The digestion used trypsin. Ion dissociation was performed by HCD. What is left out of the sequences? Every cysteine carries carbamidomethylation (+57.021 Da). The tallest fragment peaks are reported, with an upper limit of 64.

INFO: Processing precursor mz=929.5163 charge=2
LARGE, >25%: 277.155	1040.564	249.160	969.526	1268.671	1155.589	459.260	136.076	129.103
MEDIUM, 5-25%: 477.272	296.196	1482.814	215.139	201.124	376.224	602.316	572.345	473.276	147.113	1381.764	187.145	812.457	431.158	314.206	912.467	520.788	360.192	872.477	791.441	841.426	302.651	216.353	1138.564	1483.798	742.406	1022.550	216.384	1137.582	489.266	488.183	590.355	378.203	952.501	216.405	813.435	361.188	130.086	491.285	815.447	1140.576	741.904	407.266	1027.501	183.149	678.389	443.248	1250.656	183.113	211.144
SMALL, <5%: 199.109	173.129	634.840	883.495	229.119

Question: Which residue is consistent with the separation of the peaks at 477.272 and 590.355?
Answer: Between the peaks lies a gap of 113.083, matching leucine or isoleucine (L/I), for which the residue mass is 113.084.

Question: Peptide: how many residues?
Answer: A total of 16 residues.

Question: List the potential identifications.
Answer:
- YLVTIIDAPGHRDFIK: high

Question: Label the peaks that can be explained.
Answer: 129.103 y1-18; 130.086 y1-17; 136.076 immonium Y; 147.113 y1; 173.129 VT-28 internal; 183.113 VT-18 internal; 187.145 TI-28 internal; 201.124 VT internal; 215.139 TI internal; 229.119 ID internal; 249.160 a2; 277.155 b2; 296.196 LVT-18 internal; 314.206 LVT internal; 376.224 b3; 407.266 y3; 443.248 TIID internal; 459.260 b4-18; 477.272 b4; 520.788 y9^2; 572.345 b5-18; 590.355 b5; 634.840 y11^2; 678.389 y5; 741.904 y13^2; 742.406 y13^2 isotope; 791.441 y14^2; 815.447 y6; 872.477 y7; 952.501 y8-17; 969.526 y8; 1022.550 y9-18; 1040.564 y9; 1137.582 y10-18; 1138.564 y10-17; 1155.589 y10; 1250.656 y11-18; 1268.671 y11; 1381.764 y12; 1482.814 y13